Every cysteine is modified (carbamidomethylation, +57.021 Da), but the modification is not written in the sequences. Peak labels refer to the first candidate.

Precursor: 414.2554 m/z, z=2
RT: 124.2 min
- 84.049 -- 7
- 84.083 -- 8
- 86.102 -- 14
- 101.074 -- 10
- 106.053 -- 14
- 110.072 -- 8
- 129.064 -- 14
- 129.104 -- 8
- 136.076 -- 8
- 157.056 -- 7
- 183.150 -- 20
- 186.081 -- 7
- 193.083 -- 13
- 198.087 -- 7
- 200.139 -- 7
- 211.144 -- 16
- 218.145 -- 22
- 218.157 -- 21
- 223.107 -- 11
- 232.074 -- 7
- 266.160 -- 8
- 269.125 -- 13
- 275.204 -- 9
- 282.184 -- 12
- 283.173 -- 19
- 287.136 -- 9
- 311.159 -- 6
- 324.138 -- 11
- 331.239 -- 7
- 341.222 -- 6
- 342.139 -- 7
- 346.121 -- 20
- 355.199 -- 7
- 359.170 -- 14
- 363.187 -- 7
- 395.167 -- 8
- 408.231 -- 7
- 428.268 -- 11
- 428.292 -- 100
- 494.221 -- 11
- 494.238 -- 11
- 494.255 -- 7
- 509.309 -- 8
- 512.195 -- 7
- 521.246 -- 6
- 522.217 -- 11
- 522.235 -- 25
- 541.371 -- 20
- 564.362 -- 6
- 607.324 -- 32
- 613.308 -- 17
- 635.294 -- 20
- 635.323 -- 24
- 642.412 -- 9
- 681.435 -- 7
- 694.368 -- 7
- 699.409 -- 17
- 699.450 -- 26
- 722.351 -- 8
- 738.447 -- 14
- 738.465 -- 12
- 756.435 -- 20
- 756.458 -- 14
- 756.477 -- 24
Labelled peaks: 218.145 -> y2 +AK | 331.239 -> y3 +I | 428.292 -> y4 +P | 541.371 -> y5 +I | 642.412 -> y6 +T | 699.450 -> y7 +G | 756.458 -> y8 +G | 129.064 -> b2 +AG | 186.081 -> b3 +G | 287.136 -> b4 +T | 129.104 -> y1-H2O | 200.139 -> y2-H2O | 681.435 -> y7-H2O | 341.222 -> y7-H2O^2 | 738.447 -> y8-H2O | 269.125 -> b4-H2O | 101.074 -> a2 | 282.184 -> PIA internal | 84.083 -> imm K-NH3
Best hit: AGGTIPIAK
Confidence in the match: firm
Mods: none; Elemental formula: C37H66N10O11; Calculated mass: 826.4913 Da; Mass error: +6.0 ppm; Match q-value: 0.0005; Precursor neutral mass: 826.496 Da; Residues whose order the peaks leave open: A8-K9

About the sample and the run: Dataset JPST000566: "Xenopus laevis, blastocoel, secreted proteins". Source organism: Xenopus laevis. Enzymatic digestion was performed using trypsin.